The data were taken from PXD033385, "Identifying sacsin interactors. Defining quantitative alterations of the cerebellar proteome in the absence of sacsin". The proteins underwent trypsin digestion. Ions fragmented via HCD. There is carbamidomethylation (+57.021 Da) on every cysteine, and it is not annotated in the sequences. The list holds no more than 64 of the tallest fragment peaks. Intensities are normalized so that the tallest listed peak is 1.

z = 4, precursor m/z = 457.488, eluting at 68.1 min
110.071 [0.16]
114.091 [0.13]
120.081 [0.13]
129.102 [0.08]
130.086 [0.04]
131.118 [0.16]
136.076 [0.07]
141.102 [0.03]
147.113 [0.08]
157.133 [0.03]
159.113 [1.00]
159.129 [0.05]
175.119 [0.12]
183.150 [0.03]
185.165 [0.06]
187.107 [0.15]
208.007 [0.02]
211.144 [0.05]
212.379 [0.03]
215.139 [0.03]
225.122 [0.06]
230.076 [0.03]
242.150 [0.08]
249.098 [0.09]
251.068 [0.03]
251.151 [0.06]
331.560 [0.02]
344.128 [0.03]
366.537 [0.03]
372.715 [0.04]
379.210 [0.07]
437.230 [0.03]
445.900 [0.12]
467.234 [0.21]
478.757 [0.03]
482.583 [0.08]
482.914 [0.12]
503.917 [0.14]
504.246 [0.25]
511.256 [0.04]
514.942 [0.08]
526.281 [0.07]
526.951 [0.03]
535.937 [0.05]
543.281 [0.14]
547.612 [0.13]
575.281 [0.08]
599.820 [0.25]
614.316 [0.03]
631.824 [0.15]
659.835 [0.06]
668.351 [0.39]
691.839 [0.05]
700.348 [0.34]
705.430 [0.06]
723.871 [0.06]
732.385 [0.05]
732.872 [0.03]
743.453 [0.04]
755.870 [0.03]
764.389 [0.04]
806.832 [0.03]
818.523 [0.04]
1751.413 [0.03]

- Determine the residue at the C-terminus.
  That is arginine (R).

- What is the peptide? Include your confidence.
  1. SVLQHLEM[+15.9949]ELNRWR, probability 0.99

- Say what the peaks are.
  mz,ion
110.07,H immonium
159.11,a2
175.12,y1
187.11,b2
242.15,LQ internal
251.15,HL internal
372.72,y5++
379.21,LQH internal
437.23,y6++
467.23,y10+++
543.28,y8-CH4SO++
547.61,y12+++
575.28,y8++
599.82,y9-CH4SO++
614.32,y4-NH3
631.82,y9++
668.35,y10-CH4SO++
691.84,y10-NH3++
700.35,y10++
755.87,y11-NH3++
764.39,y11++

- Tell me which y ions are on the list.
  y1, y5, y6, y8, y9, y10, y11 and y12.

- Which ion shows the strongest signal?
  At m/z 159.113: a2, corresponding to the first 2 residues (SV), charge 1+, minus CO.